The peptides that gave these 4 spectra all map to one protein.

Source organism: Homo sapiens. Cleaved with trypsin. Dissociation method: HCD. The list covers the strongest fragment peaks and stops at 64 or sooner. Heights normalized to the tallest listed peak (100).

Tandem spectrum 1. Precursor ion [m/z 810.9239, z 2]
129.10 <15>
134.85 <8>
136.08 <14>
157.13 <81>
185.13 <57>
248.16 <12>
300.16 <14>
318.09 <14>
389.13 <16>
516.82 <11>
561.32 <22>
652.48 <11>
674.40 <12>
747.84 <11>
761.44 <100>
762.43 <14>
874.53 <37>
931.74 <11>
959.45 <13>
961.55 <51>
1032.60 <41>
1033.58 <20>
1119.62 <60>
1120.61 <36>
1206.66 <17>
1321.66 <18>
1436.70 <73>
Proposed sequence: AIDDSSASISLAQ[Deamidated]LTK, high
Identified fragments:
129.10 <15> [y1-H2O]
134.85 <8> [n/a]
136.08 <14> [n/a]
157.13 <81> [a2]
185.13 <57> [b2]
248.16 <12> [y2]
300.16 <14> [b3]
318.09 <14> [int. DDS]
389.13 <16> [n/a]
516.82 <11> [n/a]
561.32 <22> [y5]
652.48 <11> [n/a]
674.40 <12> [y6]
747.84 <11> [n/a]
761.44 <100> [y7]
762.43 <14> [n/a]
874.53 <37> [y8]
931.74 <11> [n/a]
959.45 <13> [n/a]
961.55 <51> [y9]
1032.60 <41> [y10]
1033.58 <20> [n/a]
1119.62 <60> [y11]
1120.61 <36> [n/a]
1206.66 <17> [y12]
1321.66 <18> [y13]
1436.70 <73> [y14]

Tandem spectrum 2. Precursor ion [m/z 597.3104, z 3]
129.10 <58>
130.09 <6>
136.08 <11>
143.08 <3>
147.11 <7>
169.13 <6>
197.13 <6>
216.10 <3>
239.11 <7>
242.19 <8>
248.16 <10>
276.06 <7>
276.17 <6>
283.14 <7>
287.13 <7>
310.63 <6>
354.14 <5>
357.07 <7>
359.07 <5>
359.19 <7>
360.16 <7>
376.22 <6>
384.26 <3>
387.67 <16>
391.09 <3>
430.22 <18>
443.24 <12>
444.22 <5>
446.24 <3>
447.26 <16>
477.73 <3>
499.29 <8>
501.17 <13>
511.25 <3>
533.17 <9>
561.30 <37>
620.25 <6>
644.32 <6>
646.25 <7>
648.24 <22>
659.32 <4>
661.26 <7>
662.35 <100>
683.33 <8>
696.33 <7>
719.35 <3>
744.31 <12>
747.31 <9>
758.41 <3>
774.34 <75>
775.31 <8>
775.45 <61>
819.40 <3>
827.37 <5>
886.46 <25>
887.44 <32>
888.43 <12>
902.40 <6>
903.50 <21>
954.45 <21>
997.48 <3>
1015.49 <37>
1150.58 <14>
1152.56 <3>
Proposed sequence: LKAADC[Carbamidomethyl]DLQITNAQTK, high
Identified fragments:
129.10 <58> [y1-H2O]
130.09 <6> [y1-NH3]
136.08 <11> [n/a]
143.08 <3> [int. AA]
147.11 <7> [y1]
169.13 <6> [n/a]
197.13 <6> [n/a]
216.10 <3> [int. TN]
239.11 <7> [n/a]
242.19 <8> [b2]
248.16 <10> [y2]
276.06 <7> [int. DC[Carbamidomethyl]]
276.17 <6> [n/a]
283.14 <7> [n/a]
287.13 <7> [int. TNA]
310.63 <6> [n/a]
354.14 <5> [n/a]
357.07 <7> [n/a]
359.07 <5> [n/a]
359.19 <7> [y3-NH3]
360.16 <7> [n/a]
376.22 <6> [y3]
384.26 <3> [b4]
387.67 <16> [b7^2]
391.09 <3> [int. DC[Carbamidomethyl]D]
430.22 <18> [n/a]
443.24 <12> [y8-H2O^2]
444.22 <5> [b8^2]
446.24 <3> [n/a]
447.26 <16> [y4]
477.73 <3> [n/a]
499.29 <8> [b5]
501.17 <13> [n/a]
511.25 <3> [n/a]
533.17 <9> [n/a]
561.30 <37> [y5]
620.25 <6> [n/a]
644.32 <6> [n/a]
646.25 <7> [n/a]
648.24 <22> [n/a]
659.32 <4> [b6]
661.26 <7> [n/a]
662.35 <100> [y6]
683.33 <8> [n/a]
696.33 <7> [n/a]
719.35 <3> [n/a]
744.31 <12> [n/a]
747.31 <9> [n/a]
758.41 <3> [y7-NH3]
774.34 <75> [b7]
775.31 <8> [n/a]
775.45 <61> [n/a]
819.40 <3> [n/a]
827.37 <5> [n/a]
886.46 <25> [y8-NH3]
887.44 <32> [n/a]
888.43 <12> [n/a]
902.40 <6> [n/a]
903.50 <21> [y8]
954.45 <21> [n/a]
997.48 <3> [b9-H2O]
1015.49 <37> [b9]
1150.58 <14> [n/a]
1152.56 <3> [n/a]

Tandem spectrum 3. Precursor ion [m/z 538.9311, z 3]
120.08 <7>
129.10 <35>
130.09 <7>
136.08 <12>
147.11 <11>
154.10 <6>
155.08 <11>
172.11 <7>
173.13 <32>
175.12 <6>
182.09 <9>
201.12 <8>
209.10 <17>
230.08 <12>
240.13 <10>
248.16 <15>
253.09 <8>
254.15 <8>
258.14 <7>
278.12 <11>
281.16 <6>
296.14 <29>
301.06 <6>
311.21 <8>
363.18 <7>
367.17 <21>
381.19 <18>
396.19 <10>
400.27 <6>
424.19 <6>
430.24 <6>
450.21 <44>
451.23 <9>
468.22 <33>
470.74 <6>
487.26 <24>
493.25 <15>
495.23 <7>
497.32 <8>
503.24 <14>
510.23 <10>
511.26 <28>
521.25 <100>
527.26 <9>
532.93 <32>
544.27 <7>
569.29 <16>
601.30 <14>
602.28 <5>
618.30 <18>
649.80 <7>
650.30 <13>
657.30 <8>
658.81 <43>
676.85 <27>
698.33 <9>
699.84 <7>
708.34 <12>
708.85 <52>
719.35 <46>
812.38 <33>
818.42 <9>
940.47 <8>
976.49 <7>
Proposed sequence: QAVN[Deamidated]NFKNETGYTK, fairly high; else QAVNN[Deamidated]FKNETGYTK, very low
Identified fragments under the best match:
120.08 <7> [imm(F)]
129.10 <35> [y1-H2O]
130.09 <7> [y1-NH3]
136.08 <12> [imm(Y)]
147.11 <11> [y1]
154.10 <6> [n/a]
155.08 <11> [n/a]
172.11 <7> [a2]
173.13 <32> [n/a]
175.12 <6> [n/a]
182.09 <9> [b2-H2O]
201.12 <8> [n/a]
209.10 <17> [n/a]
230.08 <12> [n/a]
240.13 <10> [n/a]
248.16 <15> [y2]
253.09 <8> [n/a]
254.15 <8> [n/a]
258.14 <7> [n/a]
278.12 <11> [n/a]
281.16 <6> [b3-H2O]
296.14 <29> [n/a]
301.06 <6> [n/a]
311.21 <8> [n/a]
363.18 <7> [n/a]
367.17 <21> [n/a]
381.19 <18> [n/a]
396.19 <10> [b4-H2O]
400.27 <6> [n/a]
424.19 <6> [n/a]
430.24 <6> [n/a]
450.21 <44> [n/a]
451.23 <9> [n/a]
468.22 <33> [n/a]
470.74 <6> [y8^2]
487.26 <24> [n/a]
493.25 <15> [n/a]
495.23 <7> [n/a]
497.32 <8> [n/a]
503.24 <14> [n/a]
510.23 <10> [b5-H2O]
511.26 <28> [n/a]
521.25 <100> [n/a]
527.26 <9> [n/a]
532.93 <32> [precursor-H2O^3]
544.27 <7> [y9^2]
569.29 <16> [y5]
601.30 <14> [y10^2]
602.28 <5> [n/a]
618.30 <18> [n/a]
649.80 <7> [y11-H2O^2]
650.30 <13> [y11-NH3^2]
657.30 <8> [b6-H2O]
658.81 <43> [y11^2]
676.85 <27> [n/a]
698.33 <9> [y6]
699.84 <7> [n/a]
708.34 <12> [y12^2]
708.85 <52> [n/a]
719.35 <46> [n/a]
812.38 <33> [y7]
818.42 <9> [n/a]
940.47 <8> [y8]
976.49 <7> [n/a]

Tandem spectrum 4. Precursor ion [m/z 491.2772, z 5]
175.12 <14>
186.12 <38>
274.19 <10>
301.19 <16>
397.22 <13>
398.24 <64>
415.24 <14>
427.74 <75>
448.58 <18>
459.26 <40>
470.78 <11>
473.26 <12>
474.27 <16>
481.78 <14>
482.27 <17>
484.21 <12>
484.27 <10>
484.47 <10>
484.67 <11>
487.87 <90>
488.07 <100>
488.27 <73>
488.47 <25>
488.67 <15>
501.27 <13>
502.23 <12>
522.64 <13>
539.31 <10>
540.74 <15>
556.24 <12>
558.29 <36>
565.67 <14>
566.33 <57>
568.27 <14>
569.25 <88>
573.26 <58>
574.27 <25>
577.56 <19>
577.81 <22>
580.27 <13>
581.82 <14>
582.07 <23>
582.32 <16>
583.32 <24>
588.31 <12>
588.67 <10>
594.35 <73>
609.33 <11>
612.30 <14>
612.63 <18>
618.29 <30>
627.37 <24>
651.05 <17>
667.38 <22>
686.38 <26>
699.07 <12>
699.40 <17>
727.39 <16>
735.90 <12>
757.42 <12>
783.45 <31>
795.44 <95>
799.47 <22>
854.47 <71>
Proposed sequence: KNDGSAVSKKENIVKPAKGPQEK, high
Identified fragments:
175.12 <14> [n/a]
186.12 <38> [n/a]
274.19 <10> [n/a]
301.19 <16> [n/a]
397.22 <13> [n/a]
398.24 <64> [n/a]
415.24 <14> [n/a]
427.74 <75> [y8^2]
448.58 <18> [n/a]
459.26 <40> [n/a]
470.78 <11> [n/a]
473.26 <12> [n/a]
474.27 <16> [n/a]
481.78 <14> [n/a]
482.27 <17> [n/a]
484.21 <12> [b5-H2O]
484.27 <10> [n/a]
484.47 <10> [n/a]
484.67 <11> [n/a]
487.87 <90> [precursor-NH3^5]
488.07 <100> [precursor-NH3^5 13C]
488.27 <73> [precursor-NH3^5 13C2]
488.47 <25> [precursor-NH3^5 13C3]
488.67 <15> [n/a]
501.27 <13> [y4]
502.23 <12> [b5]
522.64 <13> [y14^3]
539.31 <10> [n/a]
540.74 <15> [n/a]
556.24 <12> [b6-NH3]
558.29 <36> [y5]
565.67 <14> [n/a]
566.33 <57> [n/a]
568.27 <14> [n/a]
569.25 <88> [n/a]
573.26 <58> [b6]
574.27 <25> [n/a]
577.56 <19> [n/a]
577.81 <22> [n/a]
580.27 <13> [n/a]
581.82 <14> [n/a]
582.07 <23> [n/a]
582.32 <16> [n/a]
583.32 <24> [n/a]
588.31 <12> [n/a]
588.67 <10> [n/a]
594.35 <73> [y16^3]
609.33 <11> [n/a]
612.30 <14> [n/a]
612.63 <18> [n/a]
618.29 <30> [n/a]
627.37 <24> [y17^3]
651.05 <17> [y18^3]
667.38 <22> [n/a]
686.38 <26> [y6]
699.07 <12> [y20^3]
699.40 <17> [y20^3 13C]
727.39 <16> [b14-NH3^2]
735.90 <12> [b14^2]
757.42 <12> [y7]
783.45 <31> [y14^2]
795.44 <95> [n/a]
799.47 <22> [n/a]
854.47 <71> [y8]

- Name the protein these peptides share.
  E3 ubiquitin-protein ligase RBBP6 (RBBP6, Q7Z6E9).